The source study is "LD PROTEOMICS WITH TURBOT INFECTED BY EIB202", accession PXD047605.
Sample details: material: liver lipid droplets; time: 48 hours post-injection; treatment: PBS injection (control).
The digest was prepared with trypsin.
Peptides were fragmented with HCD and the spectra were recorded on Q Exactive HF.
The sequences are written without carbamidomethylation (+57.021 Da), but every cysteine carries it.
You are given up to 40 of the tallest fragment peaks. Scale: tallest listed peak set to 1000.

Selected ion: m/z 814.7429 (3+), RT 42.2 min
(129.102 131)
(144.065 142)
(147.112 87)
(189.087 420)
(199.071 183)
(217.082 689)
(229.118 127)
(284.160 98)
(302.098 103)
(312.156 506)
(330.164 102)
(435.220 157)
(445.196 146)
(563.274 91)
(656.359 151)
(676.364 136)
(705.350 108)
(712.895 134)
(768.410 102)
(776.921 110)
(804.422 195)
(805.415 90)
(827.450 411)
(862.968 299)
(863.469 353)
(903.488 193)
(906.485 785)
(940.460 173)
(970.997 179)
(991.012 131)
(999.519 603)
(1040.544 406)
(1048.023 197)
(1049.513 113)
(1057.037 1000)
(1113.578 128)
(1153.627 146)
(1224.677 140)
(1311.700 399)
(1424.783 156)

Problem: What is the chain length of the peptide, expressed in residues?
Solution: It has 23 residues.

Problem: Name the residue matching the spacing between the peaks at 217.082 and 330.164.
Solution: Gap: 113.082 | Match: leucine or isoleucine (L/I) | Residue mass: 113.084

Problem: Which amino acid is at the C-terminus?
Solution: Lysine [K].

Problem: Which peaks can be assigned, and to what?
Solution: y1-H2O at 129.10, y1 at 147.11, a2 at 189.09, b2-H2O at 199.07, b2 at 217.08, internal ID at 229.12, internal DGE at 302.10, b3-H2O at 312.16, b3 at 330.16, y4 at 435.22, b4 at 445.20, y5 at 563.27, y12(2+) at 656.36, y6 at 676.36, y13(2+) at 712.90, y14-NH3(2+) at 768.41, y14(2+) at 776.92, y7 at 804.42, y15(2+) at 827.45, y16(2+) at 862.97, y16(2+) isotope at 863.47, y8 at 903.49, y17(2+) at 906.49, b18(2+) at 940.46, y18(2+) at 971.00, y19-NH3(2+) at 991.01, y19(2+) at 999.52, y9 at 1040.54, b20(2+) at 1048.02, y20(2+) at 1057.04, y21(2+) at 1113.58, y10 at 1153.63, y11 at 1224.68, y12 at 1311.70, y13 at 1424.78

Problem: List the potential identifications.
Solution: {"DTIDGESATQISALHVQLQSSNK": "99%"}

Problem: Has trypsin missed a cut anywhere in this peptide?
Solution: Zero missed sites.

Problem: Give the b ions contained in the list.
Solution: b2, b3, b4, b18 and b20.